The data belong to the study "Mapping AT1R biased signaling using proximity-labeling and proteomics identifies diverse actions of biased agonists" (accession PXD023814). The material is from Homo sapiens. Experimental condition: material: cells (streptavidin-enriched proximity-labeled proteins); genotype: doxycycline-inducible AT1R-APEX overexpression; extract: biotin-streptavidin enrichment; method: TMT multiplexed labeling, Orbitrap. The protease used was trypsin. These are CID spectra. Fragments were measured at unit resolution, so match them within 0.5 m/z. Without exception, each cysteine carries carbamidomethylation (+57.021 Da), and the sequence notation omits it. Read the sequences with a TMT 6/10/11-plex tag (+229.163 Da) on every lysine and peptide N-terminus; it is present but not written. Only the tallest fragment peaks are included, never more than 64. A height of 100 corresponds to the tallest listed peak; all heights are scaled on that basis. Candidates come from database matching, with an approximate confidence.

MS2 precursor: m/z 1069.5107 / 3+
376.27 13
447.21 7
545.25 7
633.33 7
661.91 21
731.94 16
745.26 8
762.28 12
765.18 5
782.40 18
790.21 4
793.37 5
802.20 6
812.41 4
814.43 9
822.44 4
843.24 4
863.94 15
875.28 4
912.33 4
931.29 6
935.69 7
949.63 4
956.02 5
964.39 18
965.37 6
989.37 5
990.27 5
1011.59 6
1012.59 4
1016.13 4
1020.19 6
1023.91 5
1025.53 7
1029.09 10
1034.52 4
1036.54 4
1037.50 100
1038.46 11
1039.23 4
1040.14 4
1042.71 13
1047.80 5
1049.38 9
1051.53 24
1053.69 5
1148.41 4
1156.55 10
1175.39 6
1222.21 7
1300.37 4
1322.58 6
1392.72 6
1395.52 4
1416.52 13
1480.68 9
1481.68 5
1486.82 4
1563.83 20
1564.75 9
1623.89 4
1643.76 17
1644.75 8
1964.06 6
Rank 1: EADPSNFANFSAYPSEEDMIEWAK
Certainty: very high, 99%
Elemental formula: C138[13C]8H210N30[15N]2O47S
Calculated mass: 3205.4956 Da
Precursor error: +4.6 ppm
Intensity explained: 36%
Bonds covered: 9 of 23
Species: Homo sapiens
Measured neutral mass: 3205.510 Da
Order not fixed by the main ion series: E1-D3, P4-N9, S11-A12, P14-I20
Peak identities:
376.27 13 y1
447.21 7 y2
545.25 7 b3
633.33 7 y3
661.91 21 b10^2
731.94 16 b12-H2O^2
745.26 8 unassigned
762.28 12 y4
765.18 5 unassigned
782.40 18 y11^2
790.21 4 unassigned
793.37 5 unassigned
802.20 6 unassigned
812.41 4 unassigned
814.43 9 unassigned
822.44 4 b13^2
843.24 4 unassigned
863.94 15 y12^2
875.28 4 unassigned
912.33 4 unassigned
931.29 6 unassigned
935.69 7 unassigned
949.63 4 unassigned
956.02 5 unassigned
964.39 18 unassigned
965.37 6 unassigned
989.37 5 unassigned
990.27 5 unassigned
1011.59 6 unassigned
1012.59 4 unassigned
1016.13 4 unassigned
1020.19 6 unassigned
1023.91 5 unassigned
1025.53 7 unassigned
1029.09 10 unassigned
1034.52 4 b17-H2O^2
1036.54 4 unassigned
1037.50 100 unassigned
1038.46 11 unassigned
1039.23 4 unassigned
1040.14 4 unassigned
1042.71 13 unassigned
1047.80 5 unassigned
1049.38 9 unassigned
1051.53 24 unassigned
1053.69 5 unassigned
1148.41 4 unassigned
1156.55 10 unassigned
1175.39 6 b9
1222.21 7 unassigned
1300.37 4 unassigned
1322.58 6 b10
1392.72 6 unassigned
1395.52 4 unassigned
1416.52 13 b23^2
1480.68 9 b12
1481.68 5 b12 iso1
1486.82 4 unassigned
1563.83 20 y11
1564.75 9 y11 iso1
1623.89 4 unassigned
1643.76 17 b13
1644.75 8 b13 iso1
1964.06 6 unassigned